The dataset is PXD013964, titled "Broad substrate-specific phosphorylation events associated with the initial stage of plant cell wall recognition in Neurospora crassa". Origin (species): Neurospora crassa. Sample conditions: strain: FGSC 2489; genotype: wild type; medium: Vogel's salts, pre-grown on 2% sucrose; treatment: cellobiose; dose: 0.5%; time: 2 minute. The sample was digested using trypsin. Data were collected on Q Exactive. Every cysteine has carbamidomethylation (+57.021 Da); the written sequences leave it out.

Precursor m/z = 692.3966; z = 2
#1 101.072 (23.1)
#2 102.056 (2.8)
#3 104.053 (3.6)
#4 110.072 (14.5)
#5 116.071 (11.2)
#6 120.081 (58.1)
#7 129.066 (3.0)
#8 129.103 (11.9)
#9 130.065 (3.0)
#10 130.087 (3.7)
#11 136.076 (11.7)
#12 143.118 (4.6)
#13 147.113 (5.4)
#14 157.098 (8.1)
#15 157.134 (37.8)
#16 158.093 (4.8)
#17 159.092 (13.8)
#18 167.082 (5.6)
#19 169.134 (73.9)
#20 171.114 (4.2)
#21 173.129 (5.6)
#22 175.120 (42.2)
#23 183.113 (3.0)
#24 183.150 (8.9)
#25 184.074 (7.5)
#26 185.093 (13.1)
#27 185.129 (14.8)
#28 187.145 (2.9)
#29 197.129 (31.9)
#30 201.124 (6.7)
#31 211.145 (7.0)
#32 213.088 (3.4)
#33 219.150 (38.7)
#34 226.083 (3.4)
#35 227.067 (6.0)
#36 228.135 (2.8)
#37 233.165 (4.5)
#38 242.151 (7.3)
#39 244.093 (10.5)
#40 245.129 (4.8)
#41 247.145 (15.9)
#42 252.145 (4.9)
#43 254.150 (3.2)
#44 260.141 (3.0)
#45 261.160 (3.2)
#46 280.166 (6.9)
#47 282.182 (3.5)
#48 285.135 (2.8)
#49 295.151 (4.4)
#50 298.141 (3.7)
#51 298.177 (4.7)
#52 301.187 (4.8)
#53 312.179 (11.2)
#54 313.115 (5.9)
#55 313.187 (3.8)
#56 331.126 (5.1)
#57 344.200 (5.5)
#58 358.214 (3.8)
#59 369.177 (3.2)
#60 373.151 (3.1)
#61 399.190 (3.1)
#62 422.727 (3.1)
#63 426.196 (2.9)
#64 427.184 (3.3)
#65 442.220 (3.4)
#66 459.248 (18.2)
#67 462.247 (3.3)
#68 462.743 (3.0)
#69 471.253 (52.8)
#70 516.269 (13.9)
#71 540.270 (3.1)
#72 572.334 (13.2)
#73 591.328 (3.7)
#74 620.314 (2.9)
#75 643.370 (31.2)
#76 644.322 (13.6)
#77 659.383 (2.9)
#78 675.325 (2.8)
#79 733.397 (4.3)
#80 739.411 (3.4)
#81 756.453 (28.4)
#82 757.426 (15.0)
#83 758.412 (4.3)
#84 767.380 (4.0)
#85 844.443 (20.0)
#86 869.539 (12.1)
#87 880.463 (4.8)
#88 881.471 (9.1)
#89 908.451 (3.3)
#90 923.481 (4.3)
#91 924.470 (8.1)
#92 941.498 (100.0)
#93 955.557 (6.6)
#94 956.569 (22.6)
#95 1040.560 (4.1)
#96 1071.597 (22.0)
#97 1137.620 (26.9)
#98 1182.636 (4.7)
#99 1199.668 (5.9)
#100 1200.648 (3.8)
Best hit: ALQDSLLALFHR
Match confidence: 90%
Alternative assignments: none close
Mods: none
Chemical formula: C63H102N18O17
Share of listed intensity explained: 35%
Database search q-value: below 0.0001
Residues whose order the peaks leave open: A1-L2
Peak annotations:
101.072	imm. Q
110.072	imm. H
120.081	imm. F
157.134	a2
158.093	y1-17
175.120	y1
185.129	b2
295.151	y2-17
312.179	y2
313.115	internal-QDS-18
313.187	b3
331.126	internal-QDS
442.220	y3-17
459.248	y3
572.334	y4
591.328	y10-18^2
643.370	y5
756.453	y6
869.539	y7
956.569	y8
1071.597	y9
1182.636	y10-17
1199.668	y10